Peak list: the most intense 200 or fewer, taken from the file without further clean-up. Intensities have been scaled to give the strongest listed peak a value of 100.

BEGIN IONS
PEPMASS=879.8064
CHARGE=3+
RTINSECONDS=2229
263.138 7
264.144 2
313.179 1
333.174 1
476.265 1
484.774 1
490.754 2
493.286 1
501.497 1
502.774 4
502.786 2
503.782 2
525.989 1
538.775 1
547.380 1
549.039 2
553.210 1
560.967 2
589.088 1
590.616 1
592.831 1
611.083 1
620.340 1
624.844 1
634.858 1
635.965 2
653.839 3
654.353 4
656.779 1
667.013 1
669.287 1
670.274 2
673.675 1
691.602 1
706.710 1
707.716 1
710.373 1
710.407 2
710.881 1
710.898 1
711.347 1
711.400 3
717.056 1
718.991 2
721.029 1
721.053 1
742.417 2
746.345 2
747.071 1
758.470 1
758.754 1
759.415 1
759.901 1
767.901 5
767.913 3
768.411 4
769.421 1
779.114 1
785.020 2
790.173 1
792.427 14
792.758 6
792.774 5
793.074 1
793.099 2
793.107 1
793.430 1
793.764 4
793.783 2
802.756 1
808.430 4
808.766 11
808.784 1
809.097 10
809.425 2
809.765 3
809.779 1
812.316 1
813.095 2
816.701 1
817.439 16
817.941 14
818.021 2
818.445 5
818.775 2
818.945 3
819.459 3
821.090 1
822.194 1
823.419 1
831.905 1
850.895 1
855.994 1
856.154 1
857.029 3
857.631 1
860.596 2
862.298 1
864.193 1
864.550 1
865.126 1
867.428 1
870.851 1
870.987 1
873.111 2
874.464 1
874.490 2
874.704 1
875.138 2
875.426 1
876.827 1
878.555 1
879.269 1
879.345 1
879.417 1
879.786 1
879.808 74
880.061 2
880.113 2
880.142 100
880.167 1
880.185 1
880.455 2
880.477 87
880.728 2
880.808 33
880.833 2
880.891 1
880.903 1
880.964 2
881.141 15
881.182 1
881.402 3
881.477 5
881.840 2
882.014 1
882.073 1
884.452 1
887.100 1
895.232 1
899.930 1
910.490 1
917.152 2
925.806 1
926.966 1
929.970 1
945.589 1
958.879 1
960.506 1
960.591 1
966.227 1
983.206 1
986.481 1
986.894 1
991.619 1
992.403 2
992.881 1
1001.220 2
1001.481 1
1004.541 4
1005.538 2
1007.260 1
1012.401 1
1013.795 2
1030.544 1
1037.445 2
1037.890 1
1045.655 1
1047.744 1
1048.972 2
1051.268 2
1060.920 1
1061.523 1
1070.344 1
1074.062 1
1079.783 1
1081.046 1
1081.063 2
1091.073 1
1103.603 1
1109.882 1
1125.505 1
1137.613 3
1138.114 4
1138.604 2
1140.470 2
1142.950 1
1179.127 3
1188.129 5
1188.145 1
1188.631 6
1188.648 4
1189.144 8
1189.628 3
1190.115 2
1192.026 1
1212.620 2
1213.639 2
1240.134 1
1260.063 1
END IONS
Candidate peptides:
1. TLPHPNLHGPEILDVPSTVQKTPF (90%)
Calculated mass: 2636.3962 Da
Precursor error: +0.4 ppm
Explained intensity: 38%
From protein: Fibronectin (Fn1, P11276)
Organism: Mus musculus
Precursor neutral mass: 2636.397 Da
Order not fixed by the main ion series: T1-H8, G9-I12, L13-D14, P16-V19, Q20-K21, P23-F24
Fragment matches: 263.14 is y2 | 264.14 is y2+i | 502.77 is y9^2 | 620.34 is y5 | 653.84 is b12^2 | 767.90 is b14^2 | 808.43 is b15-18^2 | 817.44 is b15^2 | 817.94 is b15^2+i | 818.45 is b15^2+2i | 818.95 is b15^2+3i | 879.81 is precursor^3 | 880.14 is precursor^3+i | 910.49 is b8 | 1004.54 is y9 | 1005.54 is y9+i | 1103.60 is y10 | 1137.61 is b21^2 | 1138.11 is b21^2+i | 1179.13 is b22-18^2 | 1188.13 is b22^2 | 1188.63 is b22^2+i

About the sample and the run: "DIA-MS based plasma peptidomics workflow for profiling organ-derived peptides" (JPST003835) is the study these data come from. This sample is of Mus musculus origin. Conditions of this sample: material: plasma; extract: endogenous peptide extract. No protease digestion was performed before the peptides were measured. Instrument for these spectra: timsTOF HT.